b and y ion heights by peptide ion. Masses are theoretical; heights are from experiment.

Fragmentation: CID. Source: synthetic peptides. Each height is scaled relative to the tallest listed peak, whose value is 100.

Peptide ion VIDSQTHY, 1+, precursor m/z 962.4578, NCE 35
- 781.384[100] = b7
- 635.278[65] = y5
- 750.305[28] = y6
- 420.188[24] = y3
- 319.140[22] = y2
- 644.325[15] = b6
- 543.277[6] = b5
- 548.246[5] = y4
- 328.187[2] = b3
- 863.389[2] = y7

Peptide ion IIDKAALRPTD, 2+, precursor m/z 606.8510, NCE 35
- 743.405[100] = y7
- 540.332[78] = b10++
- 672.367[70] = y6
- 493.767[54] = y9++
- 541.334[42] = b5
- 881.557[36] = b8
- 986.527[33] = y9
- 550.309[29] = y10++
- 436.253[25] = y8++
- 488.246[21] = y4
- 332.145[20] = y3
- 725.456[15] = b7
- 470.297[14] = b4
- 871.500[13] = y8
- 601.330[11] = y5
- 342.202[9] = b3
- 227.175[6] = b2
- 441.282[5] = b8++
- 489.808[3] = b9++
- 612.372[3] = b6
- 235.092[2] = y2
- 1079.657[2] = b10
- 271.171[1] = b5++

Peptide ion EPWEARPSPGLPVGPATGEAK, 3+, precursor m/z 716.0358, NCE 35
- 463.751[100] = y10++
- 926.494[79] = y10
- 673.352[64] = y7
- 730.373[42] = y8
- 610.807[30] = b11++
- 1220.606[23] = b11
- 689.372[15] = y15++
- 829.441[13] = y9
- 737.378[11] = b14++
- 802.941[11] = y17++
- 597.330[9] = y13++
- 640.846[9] = y14++
- 767.423[9] = y16++
- 1000.497[9] = b20++
- 542.225[8] = b4
- 659.333[8] = b12++
- 960.502[8] = y19++
- 867.463[6] = y18++
- 477.227[4] = b8++
- 520.293[4] = y11++
- 613.262[4] = b5
- 769.363[4] = b6
- 900.457[4] = b18++
- 953.448[4] = b8
- 964.979[4] = b19++
- 218.150[2] = y2
- 337.179[2] = y7++
- 548.803[2] = y12++
- 708.867[2] = b13++
- 821.423[2] = b16++